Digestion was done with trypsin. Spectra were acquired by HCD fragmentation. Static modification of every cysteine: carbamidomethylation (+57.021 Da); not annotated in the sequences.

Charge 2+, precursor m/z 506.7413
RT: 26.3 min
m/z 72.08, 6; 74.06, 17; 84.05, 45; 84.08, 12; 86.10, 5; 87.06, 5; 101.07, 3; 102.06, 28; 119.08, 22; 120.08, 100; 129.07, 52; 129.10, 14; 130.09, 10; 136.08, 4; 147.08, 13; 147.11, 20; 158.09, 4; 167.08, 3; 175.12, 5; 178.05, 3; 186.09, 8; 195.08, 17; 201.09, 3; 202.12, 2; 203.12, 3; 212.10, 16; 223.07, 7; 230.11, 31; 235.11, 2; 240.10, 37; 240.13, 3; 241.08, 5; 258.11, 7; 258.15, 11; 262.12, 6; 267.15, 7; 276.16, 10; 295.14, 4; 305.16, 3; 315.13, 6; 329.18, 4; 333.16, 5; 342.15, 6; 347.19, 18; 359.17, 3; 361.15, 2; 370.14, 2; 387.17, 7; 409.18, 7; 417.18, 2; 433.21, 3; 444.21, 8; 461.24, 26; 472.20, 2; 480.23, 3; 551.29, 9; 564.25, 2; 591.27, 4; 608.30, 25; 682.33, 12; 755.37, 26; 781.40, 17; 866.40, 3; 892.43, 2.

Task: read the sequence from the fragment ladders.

For the precursor at m/z 506.7413 in charge state 2+, the neutral mass is 1011.468 Da.

Here is the y series, read from the C-terminus and starting from water plus a proton (19.018):
y1 147.11: +128.09 = K
y2 276.16: +129.05 = E
y3 347.19: +71.03 = A
y4 461.24: +114.05 = N
y5 608.30: +147.06 = F
y6 755.37: +147.07 = F
From the end of the y ladder to the whole peptide (MH+): 257.11 = a gap that could be A + W, or E + Q

Reading, N- to C-terminus: [257.11]FFNAEK (unresolved stretches are given as masses).

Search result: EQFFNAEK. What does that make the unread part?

257.11: EQ, 257.101 by calculation
Its calculated mass is 1011.466 Da, and the precursor gives 1011.468.

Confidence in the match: confident, 99%
Assignments: 147.11 = y1 | 276.16 = y2 | 347.19 = y3 | 461.24 = y4 | 608.30 = y5 | 755.37 = y6 | 258.11 = b2 | 129.10 = y1-H2O | 130.09 = y1-NH3 | 258.15 = y2-H2O | 329.18 = y3-H2O | 444.21 = y4-NH3 | 591.27 = y5-NH3 | 866.40 = y7-NH3 | 433.21 = y7-H2O^2+ | 240.10 = b2-H2O | 241.08 = b2-NH3 | 387.17 = b3-H2O | 102.06 = a1 | 230.11 = a2 | 158.09 = internal NA-CO | 186.09 = internal NA | 201.09 = internal AE | 262.12 = internal FN | 267.15 = internal FF-CO | 295.14 = internal FF | 315.13 = internal NAE | 333.16 = internal FNA | 409.18 = internal FFN | 84.05 = Imm-E-H2O | 84.08 = Imm-K-NH3 | 87.06 = Imm-N | 101.07 = Imm-Q | 120.08 = Imm-F